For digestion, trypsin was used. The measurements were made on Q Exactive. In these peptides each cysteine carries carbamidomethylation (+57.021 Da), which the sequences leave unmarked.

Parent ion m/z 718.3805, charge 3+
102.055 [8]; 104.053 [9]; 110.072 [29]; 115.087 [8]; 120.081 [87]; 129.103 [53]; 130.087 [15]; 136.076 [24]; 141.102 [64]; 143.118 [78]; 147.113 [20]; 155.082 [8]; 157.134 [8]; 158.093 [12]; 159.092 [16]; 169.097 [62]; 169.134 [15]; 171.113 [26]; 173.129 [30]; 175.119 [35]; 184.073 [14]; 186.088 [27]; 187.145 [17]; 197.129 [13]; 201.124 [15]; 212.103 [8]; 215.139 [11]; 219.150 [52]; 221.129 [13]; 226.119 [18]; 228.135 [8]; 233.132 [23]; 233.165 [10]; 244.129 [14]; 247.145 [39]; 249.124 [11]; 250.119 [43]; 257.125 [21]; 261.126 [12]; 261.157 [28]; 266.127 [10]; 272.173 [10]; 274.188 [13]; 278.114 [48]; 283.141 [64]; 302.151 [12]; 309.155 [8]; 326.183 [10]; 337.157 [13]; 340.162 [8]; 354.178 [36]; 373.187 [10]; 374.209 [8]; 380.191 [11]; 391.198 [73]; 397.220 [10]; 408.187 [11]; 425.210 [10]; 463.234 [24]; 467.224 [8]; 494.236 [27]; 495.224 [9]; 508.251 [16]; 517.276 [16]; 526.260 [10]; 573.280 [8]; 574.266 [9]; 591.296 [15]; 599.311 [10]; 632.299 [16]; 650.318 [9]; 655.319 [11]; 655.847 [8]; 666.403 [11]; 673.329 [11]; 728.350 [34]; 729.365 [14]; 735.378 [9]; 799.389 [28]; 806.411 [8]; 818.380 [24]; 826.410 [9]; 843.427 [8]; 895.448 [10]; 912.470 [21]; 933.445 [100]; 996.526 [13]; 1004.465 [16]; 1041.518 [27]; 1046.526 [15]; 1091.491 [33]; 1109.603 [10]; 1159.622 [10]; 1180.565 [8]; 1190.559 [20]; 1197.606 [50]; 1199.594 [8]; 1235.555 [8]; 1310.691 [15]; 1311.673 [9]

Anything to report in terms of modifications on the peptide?
Nope.

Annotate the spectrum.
[(102.055, "imm E"), (104.053, "imm M"), (110.072, "imm H"), (120.081, "imm F"), (129.103, "y1-H2O"), (130.087, "y1-NH3"), (143.118, "a2"), (147.113, "y1"), (171.113, "b2"), (244.129, "y2-NH3"), (257.125, "internal ANA"), (261.157, "y2"), (283.141, "internal PAN"), (354.178, "internal PANA"), (391.198, "internal AATF"), (463.234, "y4"), (526.260, "internal PANAAT"), (574.266, "y5-NH3"), (591.296, "y5"), (599.311, "y11++"), (655.847, "y12++"), (728.350, "y6"), (799.389, "y7"), (806.411, "y15-H2O++"), (826.410, "b9-NH3"), (843.427, "b9"), (895.448, "y8-NH3"), (912.470, "y8"), (996.526, "b11-NH3"), (1041.518, "y9"), (1180.565, "y11-NH3"), (1197.606, "y11"), (1310.691, "y12")]

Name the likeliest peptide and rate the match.
AVPANAATFLGVELAHQAMNK
Probability: 99%

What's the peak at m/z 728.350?
The ion y6 accounts for m/z 728.350: the last 6 residues (HQAMNK), charge 1+.

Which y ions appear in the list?
y1, y2, y4, y5, y6, y7, y8, y9, y11 and y12.

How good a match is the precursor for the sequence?
Error in ppm: +4.5 (calculated m/z 718.3772).